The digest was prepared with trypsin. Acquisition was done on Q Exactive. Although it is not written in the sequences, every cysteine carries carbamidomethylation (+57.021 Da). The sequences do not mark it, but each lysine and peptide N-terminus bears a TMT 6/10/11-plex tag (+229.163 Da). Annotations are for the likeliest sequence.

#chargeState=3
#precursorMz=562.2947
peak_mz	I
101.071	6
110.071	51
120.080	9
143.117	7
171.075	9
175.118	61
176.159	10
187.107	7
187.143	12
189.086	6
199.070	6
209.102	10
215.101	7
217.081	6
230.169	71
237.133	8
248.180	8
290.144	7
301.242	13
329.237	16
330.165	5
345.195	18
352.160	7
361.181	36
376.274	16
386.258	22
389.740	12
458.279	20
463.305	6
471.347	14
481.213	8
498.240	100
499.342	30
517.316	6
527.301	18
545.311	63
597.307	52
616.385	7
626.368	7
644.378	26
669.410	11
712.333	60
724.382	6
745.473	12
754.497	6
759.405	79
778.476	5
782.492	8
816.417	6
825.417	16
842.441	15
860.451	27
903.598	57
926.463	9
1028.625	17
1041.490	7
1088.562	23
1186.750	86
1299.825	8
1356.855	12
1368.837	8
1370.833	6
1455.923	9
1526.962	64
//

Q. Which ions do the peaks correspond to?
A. 175.118 y1, 290.144 y2, 361.181 y3, 498.240 y4, 597.307 y5, 712.333 y6, 825.417 y7, 926.463 y8, 1041.490 y9, 345.195 b1, 458.279 b2, 545.311 b3, 644.378 b4, 759.405 b5, 860.451 b6, 1088.562 b8, 481.213 y4-NH3, 527.301 b3-H2O, 626.368 b4-H2O, 842.441 b6-H2O, 517.316 a3, 616.385 a4, 187.107 int. SV, 189.086 int. DT-CO, 199.070 int. DT-H2O, 209.102 int. HA, 215.101 int. VD, 217.081 int. DT, 237.133 int. VH, 330.165 int. DTL, 352.160 int. DVH, 110.071 immonium H, 230.169 tag ion

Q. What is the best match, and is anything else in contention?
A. DLSVDTLDVHADR
How sure: 99%

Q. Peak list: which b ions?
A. b1, b2, b3, b4, b5, b6 and b8.

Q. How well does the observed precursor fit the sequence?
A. From the calculated m/z, 562.2950, an error of -0.5 ppm follows.